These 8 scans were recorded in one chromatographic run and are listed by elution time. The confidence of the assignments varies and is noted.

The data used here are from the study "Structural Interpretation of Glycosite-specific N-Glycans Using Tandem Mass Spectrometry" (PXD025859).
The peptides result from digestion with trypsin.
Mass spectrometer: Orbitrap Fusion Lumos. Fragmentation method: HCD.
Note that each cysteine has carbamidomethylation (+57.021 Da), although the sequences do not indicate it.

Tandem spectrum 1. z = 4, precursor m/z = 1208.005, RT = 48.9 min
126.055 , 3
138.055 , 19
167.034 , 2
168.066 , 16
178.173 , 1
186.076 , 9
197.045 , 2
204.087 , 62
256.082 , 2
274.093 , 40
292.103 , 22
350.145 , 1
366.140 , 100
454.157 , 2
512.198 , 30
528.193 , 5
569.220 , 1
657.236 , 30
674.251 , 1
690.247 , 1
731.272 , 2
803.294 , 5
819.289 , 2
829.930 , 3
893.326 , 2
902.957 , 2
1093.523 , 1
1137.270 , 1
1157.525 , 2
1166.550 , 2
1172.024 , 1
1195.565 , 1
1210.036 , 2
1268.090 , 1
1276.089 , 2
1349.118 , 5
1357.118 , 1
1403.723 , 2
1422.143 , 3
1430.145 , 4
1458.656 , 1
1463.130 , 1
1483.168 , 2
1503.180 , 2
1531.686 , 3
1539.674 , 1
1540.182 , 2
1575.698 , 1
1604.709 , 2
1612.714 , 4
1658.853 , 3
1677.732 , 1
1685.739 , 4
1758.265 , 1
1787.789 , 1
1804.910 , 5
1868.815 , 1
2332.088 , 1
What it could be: no reliable match

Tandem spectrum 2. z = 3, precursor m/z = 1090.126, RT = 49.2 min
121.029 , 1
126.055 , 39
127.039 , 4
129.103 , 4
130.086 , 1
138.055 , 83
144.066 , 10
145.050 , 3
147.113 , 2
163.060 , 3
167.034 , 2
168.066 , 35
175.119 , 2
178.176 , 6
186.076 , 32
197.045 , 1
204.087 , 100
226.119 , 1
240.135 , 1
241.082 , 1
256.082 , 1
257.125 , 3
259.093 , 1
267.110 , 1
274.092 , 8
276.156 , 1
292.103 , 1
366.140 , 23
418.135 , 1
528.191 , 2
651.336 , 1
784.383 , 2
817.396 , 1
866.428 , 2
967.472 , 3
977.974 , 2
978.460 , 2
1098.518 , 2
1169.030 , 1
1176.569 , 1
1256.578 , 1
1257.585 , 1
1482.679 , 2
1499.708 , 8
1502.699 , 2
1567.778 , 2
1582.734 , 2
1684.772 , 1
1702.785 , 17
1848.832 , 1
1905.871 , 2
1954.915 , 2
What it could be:
1. SISNMTSQEFVEK plus an N-glycan near 1769 Da; its composition is open (prob. 0.90)
Peaks accounted for: 204.09 (oxonium HexNAc) | 138.06 (oxonium HexNAc fragment) | 168.07 (oxonium HexNAc-2H2O) | 186.08 (oxonium HexNAc-H2O) | 366.14 (oxonium HexHexNAc) | 1702.79 (Y1) | 144.07 (oxonium HexNAc fragment) | 1499.71 (Y0) | 129.10 (y1-H2O) | 967.47 (y8) | 866.43 (y7) | 147.11 (y1) | 1905.87 (Y2) | 528.19 (oxonium Hex2HexNAc) | 1098.52 (y9) | 1848.83 (Y1+Fuc) | 651.34 (y5) | 130.09 (y1-NH3) | 276.16 (y2)

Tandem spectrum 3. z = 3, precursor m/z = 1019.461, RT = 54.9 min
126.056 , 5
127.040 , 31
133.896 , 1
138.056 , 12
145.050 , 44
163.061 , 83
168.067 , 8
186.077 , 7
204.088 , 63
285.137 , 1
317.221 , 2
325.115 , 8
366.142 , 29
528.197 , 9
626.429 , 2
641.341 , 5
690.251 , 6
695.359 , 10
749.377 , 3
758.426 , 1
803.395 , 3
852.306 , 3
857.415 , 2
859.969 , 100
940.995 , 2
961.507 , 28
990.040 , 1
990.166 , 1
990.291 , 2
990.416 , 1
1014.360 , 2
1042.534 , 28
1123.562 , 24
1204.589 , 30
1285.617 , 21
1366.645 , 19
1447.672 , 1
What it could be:
1. FHVN[Glycan:HexNAc2Hex7]YTQPLVAVK (prob. 0.90)
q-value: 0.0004
Residues the ladder does not order: F1-H2, V3-Q7, P8-V10, A11-K13
Peaks accounted for: 859.97 (Y1^2) | 204.09 (oxonium HexNAc) | 1204.59 (Y5^2) | 366.14 (oxonium HexHexNAc) | 1042.53 (Y3^2) | 961.51 (Y2^2) | 1123.56 (Y4^2) | 138.06 (oxonium HexNAc fragment) | 695.36 (Y3^3) | 528.20 (oxonium Hex2HexNAc) | 168.07 (oxonium HexNAc-2H2O) | 186.08 (oxonium HexNAc-H2O) | 641.34 (Y2^3) | 803.40 (Y5^3) | 749.38 (Y4^3) | 626.43 (y6) | 317.22 (y3) | 758.43 (Y0^2) | 285.14 (b2)

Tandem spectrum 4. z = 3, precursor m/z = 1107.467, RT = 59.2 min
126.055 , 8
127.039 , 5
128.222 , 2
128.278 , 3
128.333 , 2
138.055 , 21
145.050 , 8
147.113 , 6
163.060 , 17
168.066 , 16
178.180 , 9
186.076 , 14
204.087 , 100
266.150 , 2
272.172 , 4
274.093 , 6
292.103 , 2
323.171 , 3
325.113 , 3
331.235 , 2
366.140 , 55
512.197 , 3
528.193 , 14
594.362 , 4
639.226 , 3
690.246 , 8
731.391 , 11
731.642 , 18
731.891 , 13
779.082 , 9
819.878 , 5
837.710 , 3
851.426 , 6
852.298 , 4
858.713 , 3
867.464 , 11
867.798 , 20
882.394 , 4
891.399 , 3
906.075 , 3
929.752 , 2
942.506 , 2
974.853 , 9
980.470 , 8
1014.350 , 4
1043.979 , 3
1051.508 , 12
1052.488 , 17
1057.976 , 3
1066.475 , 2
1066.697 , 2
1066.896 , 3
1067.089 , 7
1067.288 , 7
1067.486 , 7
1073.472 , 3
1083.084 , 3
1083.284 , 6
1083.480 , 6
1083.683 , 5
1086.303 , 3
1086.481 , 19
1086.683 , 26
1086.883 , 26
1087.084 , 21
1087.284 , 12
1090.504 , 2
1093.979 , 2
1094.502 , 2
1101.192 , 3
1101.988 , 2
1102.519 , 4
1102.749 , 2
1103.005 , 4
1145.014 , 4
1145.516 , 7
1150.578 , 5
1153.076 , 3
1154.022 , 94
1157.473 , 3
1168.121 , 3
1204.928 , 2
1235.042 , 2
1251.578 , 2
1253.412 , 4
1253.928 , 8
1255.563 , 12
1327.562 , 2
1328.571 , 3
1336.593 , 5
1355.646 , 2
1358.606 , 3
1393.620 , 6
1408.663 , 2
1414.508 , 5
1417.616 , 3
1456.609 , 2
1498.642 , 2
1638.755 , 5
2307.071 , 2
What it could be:
1. M[Oxidation]YVTNDTEVAENNYEALK carrying about 1200 Da of N-glycan of unsettled composition (prob. 0.90)
Peaks accounted for: 204.09 (oxonium HexNAc) | 366.14 (oxonium HexHexNAc) | 138.06 (oxonium HexNAc fragment) | 168.07 (oxonium HexNAc-2H2O) | 528.19 (oxonium Hex2HexNAc) | 186.08 (oxonium HexNAc-H2O) | 1051.51 (y9) | 980.47 (y8) | 851.43 (y7) | 147.11 (y1) | 1336.59 (Y2+Fuc^2) | 1150.58 (y10) | 512.20 (oxonium HexHexNAcFuc) | 891.40 (Y2+Fuc^3) | 1235.04 (Y1+Fuc^2) | 331.24 (y3)

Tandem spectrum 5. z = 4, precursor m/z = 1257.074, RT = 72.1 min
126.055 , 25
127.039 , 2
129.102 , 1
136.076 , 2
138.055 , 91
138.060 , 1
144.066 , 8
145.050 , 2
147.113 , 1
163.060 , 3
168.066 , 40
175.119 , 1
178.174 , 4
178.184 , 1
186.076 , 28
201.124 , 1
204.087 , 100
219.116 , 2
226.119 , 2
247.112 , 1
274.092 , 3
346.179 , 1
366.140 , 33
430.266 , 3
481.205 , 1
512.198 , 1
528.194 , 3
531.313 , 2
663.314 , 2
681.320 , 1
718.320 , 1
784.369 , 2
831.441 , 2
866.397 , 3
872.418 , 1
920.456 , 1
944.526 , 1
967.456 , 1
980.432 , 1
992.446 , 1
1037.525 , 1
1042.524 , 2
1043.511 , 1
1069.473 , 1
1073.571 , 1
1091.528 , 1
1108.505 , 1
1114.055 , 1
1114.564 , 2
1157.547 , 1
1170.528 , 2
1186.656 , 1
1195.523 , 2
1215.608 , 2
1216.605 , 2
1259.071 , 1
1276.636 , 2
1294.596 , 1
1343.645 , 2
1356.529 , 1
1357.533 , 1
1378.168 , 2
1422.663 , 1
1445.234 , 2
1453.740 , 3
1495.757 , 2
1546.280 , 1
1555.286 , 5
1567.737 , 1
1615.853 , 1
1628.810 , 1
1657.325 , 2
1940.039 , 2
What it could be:
1. VDHESLNATPQVAMQVLEIHYTPSVK with an N-glycan of about 2118 Da, composition not settled, taking the precursor as the M+1 isotope peak (prob. 0.90)
Peaks accounted for: 204.09 (oxonium HexNAc) | 138.06 (oxonium HexNAc fragment) | 168.07 (oxonium HexNAc-2H2O) | 366.14 (oxonium HexHexNAc) | 186.08 (oxonium HexNAc-H2O) | 144.07 (oxonium HexNAc fragment) | 1555.29 (Y1^2) | 866.40 (b8) | 1453.74 (Y0^2) | 430.27 (y4) | 528.19 (oxonium Hex2HexNAc) | 831.44 (y7) | 1940.04 (y17) | 663.31 (b6-H2O) | 136.08 (imm Y) | 531.31 (y5) | 226.12 (internal PQ) | 512.20 (oxonium HexHexNAcFuc) | 944.53 (y8) | 129.10 (y1-H2O) | 147.11 (y1) | 1186.66 (y10) | 681.32 (b6) | 201.12 (internal SL) | 1073.57 (y9) | 1615.85 (y14) | 967.46 (b9) | 481.21 (b4)

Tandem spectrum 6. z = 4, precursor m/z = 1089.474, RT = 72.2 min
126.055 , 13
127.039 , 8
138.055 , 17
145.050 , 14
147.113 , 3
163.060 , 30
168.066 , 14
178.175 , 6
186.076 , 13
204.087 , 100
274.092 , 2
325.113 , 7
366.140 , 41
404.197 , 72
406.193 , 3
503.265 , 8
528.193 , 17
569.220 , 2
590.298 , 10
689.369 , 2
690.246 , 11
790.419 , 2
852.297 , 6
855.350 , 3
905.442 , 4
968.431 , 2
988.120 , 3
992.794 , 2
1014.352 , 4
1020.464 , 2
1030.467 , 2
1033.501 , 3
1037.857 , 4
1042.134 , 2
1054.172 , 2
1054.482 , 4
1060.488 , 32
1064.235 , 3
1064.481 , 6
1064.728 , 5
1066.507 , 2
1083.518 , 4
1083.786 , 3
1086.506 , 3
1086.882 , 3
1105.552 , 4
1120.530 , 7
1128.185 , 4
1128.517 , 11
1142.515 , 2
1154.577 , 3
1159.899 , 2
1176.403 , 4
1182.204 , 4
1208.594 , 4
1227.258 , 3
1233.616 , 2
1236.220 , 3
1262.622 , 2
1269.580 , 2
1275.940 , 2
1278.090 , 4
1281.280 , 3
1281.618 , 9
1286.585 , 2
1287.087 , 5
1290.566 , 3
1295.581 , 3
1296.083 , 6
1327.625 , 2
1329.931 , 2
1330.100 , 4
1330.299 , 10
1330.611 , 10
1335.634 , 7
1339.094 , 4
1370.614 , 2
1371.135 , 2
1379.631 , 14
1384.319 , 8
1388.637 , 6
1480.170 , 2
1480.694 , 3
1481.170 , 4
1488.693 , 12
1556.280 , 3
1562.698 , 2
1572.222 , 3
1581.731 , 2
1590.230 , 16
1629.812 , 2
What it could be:
1. NGTSFDIHYGSGSLSGYLSQDTVSVPCK, glycosylated (about 1379 Da of glycan, composition uncertain) (prob. 0.90)
Peaks accounted for: 204.09 (oxonium HexNAc) | 404.20 (y3) | 366.14 (oxonium HexHexNAc) | 1060.49 (Y1^3) | 138.06 (oxonium HexNAc fragment) | 528.19 (oxonium Hex2HexNAc) | 1590.23 (Y1^2) | 168.07 (oxonium HexNAc-2H2O) | 186.08 (oxonium HexNAc-H2O) | 1488.69 (Y0^2) | 1128.52 (Y2^3 iso1) | 590.30 (y5) | 503.27 (y4) | 1120.53 (y10) | 1287.09 (b25^2) | 905.44 (y8) | 1182.20 (Y3^3) | 1128.19 (Y2^3) | 1278.09 (b25-H2O^2) | 1033.50 (y9) | 1236.22 (Y4^3) | 147.11 (y1) | 689.37 (y6) | 992.79 (Y0^3) | 790.42 (y7) | 1233.62 (y11) | 1562.70 (b16-H2O)

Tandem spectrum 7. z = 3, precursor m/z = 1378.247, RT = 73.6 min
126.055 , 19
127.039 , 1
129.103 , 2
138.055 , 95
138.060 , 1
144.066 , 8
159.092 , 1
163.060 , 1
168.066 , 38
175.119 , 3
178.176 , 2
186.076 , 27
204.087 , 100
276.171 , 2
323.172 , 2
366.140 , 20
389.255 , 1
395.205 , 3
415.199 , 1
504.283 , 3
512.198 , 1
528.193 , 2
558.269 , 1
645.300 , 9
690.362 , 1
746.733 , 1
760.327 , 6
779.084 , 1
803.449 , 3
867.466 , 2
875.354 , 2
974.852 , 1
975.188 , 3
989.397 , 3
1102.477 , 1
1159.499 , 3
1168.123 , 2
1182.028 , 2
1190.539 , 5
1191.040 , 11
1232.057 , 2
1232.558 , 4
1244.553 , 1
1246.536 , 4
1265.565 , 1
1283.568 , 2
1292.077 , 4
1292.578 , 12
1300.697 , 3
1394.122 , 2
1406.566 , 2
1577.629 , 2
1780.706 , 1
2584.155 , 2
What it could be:
1. FKLDWLGNCSGLNDDSYGYR, glycosylated (about 1753 Da of glycan, composition uncertain) (prob. 0.90)
Peaks accounted for: 204.09 (oxonium HexNAc) | 138.06 (oxonium HexNAc fragment) | 168.07 (oxonium HexNAc-2H2O) | 186.08 (oxonium HexNAc-H2O) | 366.14 (oxonium HexHexNAc) | 1292.58 (Y1^2 iso1) | 1191.04 (Y0^2 iso1) | 645.30 (y5) | 144.07 (oxonium HexNAc fragment) | 760.33 (y6) | 1190.54 (Y0^2) | 1292.08 (Y1^2) | 1246.54 (y11) | 989.40 (y8) | 395.21 (y3) | 504.28 (b4) | 1159.50 (y10) | 175.12 (y1) | 803.45 (b6) | 1406.57 (y12) | 1577.63 (y14) | 528.19 (oxonium Hex2HexNAc) | 875.35 (y7) | 276.17 (b2) | 415.20 (internal LDW) | 512.20 (oxonium HexHexNAcFuc) | 690.36 (b5) | 558.27 (y4) | 389.26 (b3) | 159.09 (imm W) | 1102.48 (y9)

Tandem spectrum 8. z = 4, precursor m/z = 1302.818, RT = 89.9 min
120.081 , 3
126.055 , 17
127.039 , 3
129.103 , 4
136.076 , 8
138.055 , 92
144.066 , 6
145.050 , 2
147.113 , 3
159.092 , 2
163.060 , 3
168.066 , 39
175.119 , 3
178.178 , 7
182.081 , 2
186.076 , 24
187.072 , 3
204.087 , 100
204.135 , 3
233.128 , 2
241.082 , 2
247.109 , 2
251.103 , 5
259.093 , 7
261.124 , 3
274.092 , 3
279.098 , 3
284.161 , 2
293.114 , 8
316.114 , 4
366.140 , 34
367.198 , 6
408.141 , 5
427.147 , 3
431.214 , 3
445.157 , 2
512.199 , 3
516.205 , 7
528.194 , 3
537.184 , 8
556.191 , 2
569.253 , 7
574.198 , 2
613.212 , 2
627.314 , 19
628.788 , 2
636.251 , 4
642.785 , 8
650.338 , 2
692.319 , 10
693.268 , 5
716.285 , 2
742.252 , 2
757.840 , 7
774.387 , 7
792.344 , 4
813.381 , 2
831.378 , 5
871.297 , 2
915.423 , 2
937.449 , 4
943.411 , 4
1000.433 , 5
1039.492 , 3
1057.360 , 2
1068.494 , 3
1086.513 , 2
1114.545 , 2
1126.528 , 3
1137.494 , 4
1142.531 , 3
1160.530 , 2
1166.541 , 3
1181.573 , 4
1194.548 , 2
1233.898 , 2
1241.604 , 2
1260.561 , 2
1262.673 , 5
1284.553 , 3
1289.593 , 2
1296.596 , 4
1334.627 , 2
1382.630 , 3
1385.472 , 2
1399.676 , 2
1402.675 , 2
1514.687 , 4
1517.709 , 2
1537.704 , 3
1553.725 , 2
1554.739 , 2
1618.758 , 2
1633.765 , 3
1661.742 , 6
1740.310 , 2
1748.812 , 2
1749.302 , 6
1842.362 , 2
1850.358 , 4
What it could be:
1. RDEDAENLGHFVMFPANGSIDLMYFPYYGK carrying about 1712 Da of N-glycan of unsettled composition (prob. 0.90)
Peaks accounted for: 204.09 (oxonium HexNAc) | 138.06 (oxonium HexNAc fragment) | 168.07 (oxonium HexNAc-2H2O) | 366.14 (oxonium HexHexNAc) | 186.08 (oxonium HexNAc-H2O) | 627.31 (y5) | 692.32 (b12^2) | 136.08 (imm Y) | 642.79 (b11^2) | 569.25 (b10^2) | 757.84 (b13^2) | 516.21 (b4) | 774.39 (y6) | 144.07 (oxonium HexNAc fragment) | 1661.74 (b14) | 367.20 (y3) | 1749.30 (Y0^2 iso1) | 831.38 (b14^2) | 1000.43 (b9) | 1181.57 (y9) | 1850.36 (Y1^2) | 1137.49 (b10) | 129.10 (y1-H2O) | 937.45 (y7) | 316.11 (internal EDA) | 943.41 (b8) | 1296.60 (y10) | 1068.49 (y8) | 512.20 (oxonium HexHexNAcFuc) | 261.12 (internal PY) | 120.08 (imm F) | 204.14 (y2) | 187.07 (internal DA) | 528.19 (oxonium Hex2HexNAc) | 147.11 (y1) | 1284.55 (b11) | 445.16 (internal EDAE) | 1748.81 (Y0^2) | 915.42 (b16^2) | 716.29 (b6) | 1233.90 (Y1^3) | 1554.74 (y13 iso1) | 1553.73 (y13) | 233.13 (internal PY-CO)